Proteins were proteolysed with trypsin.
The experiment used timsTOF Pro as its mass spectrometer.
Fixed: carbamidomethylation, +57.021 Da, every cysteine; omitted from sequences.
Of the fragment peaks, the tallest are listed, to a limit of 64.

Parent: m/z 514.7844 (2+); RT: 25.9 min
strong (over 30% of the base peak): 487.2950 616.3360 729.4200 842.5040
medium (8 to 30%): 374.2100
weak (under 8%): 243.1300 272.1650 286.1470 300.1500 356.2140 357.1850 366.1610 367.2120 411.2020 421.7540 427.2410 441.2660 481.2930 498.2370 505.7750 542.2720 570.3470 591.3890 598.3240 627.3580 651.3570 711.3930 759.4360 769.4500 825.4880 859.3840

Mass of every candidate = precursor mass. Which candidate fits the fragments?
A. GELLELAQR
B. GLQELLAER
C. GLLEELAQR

A - GELLELAQR. Matches among the b and y ions: 8 for A, 0 for B and 4 for C.

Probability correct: 99%
Fragment assignments:
m/z 616.3360: y5
m/z 729.4200: y6
m/z 842.5040: y7
m/z 487.2950: y4
m/z 374.2100: y3
m/z 598.3240: y5-H2O
m/z 505.7750: parent-H2O²⁺
m/z 300.1500: b3
m/z 825.4880: y7-NH3
m/z 356.2140: y6-H2O²⁺
m/z 421.7540: y7²⁺
m/z 286.1470: y2-NH3
m/z 357.1850: y3-NH3
m/z 542.2720: b5
m/z 243.1300: int. EL